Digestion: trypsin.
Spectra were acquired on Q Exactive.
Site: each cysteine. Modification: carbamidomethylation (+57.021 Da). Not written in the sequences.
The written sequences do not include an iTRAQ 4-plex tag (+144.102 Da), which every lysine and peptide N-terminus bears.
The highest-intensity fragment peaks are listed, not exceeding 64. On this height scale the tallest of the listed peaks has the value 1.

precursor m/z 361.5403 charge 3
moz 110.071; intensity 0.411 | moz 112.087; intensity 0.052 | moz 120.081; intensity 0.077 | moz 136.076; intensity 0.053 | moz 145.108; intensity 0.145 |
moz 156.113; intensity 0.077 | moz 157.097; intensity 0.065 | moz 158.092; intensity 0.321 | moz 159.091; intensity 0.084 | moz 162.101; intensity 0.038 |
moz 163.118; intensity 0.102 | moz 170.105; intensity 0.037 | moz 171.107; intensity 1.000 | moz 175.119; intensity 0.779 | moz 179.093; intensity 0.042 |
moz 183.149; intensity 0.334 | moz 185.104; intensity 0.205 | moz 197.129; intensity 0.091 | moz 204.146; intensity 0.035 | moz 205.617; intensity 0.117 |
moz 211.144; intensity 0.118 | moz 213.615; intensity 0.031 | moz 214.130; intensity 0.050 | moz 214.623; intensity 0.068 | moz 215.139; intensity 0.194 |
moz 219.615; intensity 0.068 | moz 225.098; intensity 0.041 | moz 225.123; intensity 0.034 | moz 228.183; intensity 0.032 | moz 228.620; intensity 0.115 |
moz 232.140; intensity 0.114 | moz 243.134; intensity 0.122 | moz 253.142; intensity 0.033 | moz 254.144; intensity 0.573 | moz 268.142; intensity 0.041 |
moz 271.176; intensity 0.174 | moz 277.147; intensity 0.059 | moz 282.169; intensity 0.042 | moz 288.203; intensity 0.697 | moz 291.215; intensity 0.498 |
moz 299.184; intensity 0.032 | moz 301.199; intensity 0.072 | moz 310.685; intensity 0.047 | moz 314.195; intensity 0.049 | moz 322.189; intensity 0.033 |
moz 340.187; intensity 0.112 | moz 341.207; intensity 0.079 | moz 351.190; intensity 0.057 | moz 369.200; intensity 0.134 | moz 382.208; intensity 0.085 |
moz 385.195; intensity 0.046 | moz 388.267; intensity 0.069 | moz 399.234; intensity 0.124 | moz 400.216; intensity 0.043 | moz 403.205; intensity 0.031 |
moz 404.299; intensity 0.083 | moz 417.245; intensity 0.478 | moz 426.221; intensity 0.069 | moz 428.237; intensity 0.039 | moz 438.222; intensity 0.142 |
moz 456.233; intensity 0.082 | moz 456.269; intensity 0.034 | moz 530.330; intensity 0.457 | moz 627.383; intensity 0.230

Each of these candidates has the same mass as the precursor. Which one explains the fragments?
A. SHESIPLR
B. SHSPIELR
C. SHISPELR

B fits best. Counting the matched b and y ions gives 5 for A, 12 for B and 6 for C.

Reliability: secure
Explained peaks:
  175.119 y(1)
  288.203 y(2)
  417.245 y(3)
  530.330 y(4)
  627.383 y(5)
  314.195 y(5)++
  232.140 b(1)
  369.200 b(2)
  185.104 b(2)++
  456.233 b(3)
  228.620 b(3)++
  277.147 b(4)++
  158.092 y(1)-NH3
  271.176 y(2)-NH3
  399.234 y(3)-H2O
  400.216 y(3)-NH3
  351.190 b(2)-H2O
  438.222 b(3)-H2O
  219.615 b(3)-H2O++
  268.142 b(4)-H2O++
  204.146 a(1)
  341.207 a(2)
  428.237 a(3)
  183.149 int PI-CO
  211.144 int PI
  215.139 int IE-CO
  225.098 int HS
  225.123 int IE-H2O
  243.134 int IE
  340.187 int PIE
  110.071 H immonium
  112.087 R-NH3 immonium
  145.108 tag ion